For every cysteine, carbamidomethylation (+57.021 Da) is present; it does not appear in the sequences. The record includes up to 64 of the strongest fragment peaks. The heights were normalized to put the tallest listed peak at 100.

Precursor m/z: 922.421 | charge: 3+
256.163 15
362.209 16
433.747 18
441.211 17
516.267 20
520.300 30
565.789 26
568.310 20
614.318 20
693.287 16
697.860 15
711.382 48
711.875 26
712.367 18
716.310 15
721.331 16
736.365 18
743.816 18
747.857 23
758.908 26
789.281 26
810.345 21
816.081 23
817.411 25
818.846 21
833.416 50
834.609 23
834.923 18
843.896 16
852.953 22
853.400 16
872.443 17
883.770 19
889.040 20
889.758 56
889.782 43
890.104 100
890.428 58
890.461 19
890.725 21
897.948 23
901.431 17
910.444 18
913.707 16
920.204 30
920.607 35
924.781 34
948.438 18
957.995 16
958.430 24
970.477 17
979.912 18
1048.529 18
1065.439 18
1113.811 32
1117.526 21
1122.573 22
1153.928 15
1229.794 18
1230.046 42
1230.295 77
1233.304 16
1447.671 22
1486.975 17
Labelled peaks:
441.211  y4
565.789  y11 2+
614.318  y12 2+
711.382  y14 2+
736.365  y7
833.416  y8
889.758  prec-H3PO4 3+
948.438  y18-H2O 2+
Call: EVHDELEDLPS(ph)PPPPLSPPPTTSPH [40%]; something unlisted [60%]

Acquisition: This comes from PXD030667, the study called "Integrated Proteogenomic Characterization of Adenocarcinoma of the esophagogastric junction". The origin of the sample is Homo sapiens. The digest was prepared with trypsin. What were the spectra measured on? autoflex.